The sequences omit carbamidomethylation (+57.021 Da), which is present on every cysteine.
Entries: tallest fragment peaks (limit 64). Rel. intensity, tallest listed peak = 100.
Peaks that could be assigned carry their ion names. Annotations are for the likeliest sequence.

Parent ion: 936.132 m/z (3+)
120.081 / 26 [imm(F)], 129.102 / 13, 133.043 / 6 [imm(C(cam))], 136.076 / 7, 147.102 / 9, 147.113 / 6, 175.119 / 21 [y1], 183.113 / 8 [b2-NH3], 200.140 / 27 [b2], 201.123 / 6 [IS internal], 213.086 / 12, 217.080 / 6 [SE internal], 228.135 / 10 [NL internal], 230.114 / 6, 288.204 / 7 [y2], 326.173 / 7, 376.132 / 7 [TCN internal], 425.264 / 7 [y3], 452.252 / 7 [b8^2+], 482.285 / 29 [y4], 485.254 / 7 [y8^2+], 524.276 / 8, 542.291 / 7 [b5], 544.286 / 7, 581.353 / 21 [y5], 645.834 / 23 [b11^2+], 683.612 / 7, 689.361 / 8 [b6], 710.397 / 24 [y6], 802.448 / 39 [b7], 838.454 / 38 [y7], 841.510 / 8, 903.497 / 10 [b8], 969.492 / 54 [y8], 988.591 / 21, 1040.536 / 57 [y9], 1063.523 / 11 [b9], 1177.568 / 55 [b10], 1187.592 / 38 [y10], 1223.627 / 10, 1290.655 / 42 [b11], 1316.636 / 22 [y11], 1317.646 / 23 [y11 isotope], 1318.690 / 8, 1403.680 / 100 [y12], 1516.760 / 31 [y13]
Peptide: KANLDFLTCNIISEFAMQEVGHLR [probable, 90%]
Mods: only the fixed ones
Calculated mass: 2805.3942 Da
Intensity explained: 86%
Species: Solanum lycopersicum
Measured neutral mass: 2805.374 Da
Stretches of unproven order: K1-A2, N3-D5

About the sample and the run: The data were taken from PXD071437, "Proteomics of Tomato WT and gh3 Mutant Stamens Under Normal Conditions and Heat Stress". Derived from Solanum lycopersicum. Recorded for this sample: strain: Micro-Tom; material: stamens from 10 mm floral buds. Protease: trypsin. The instrument used was Q Exactive.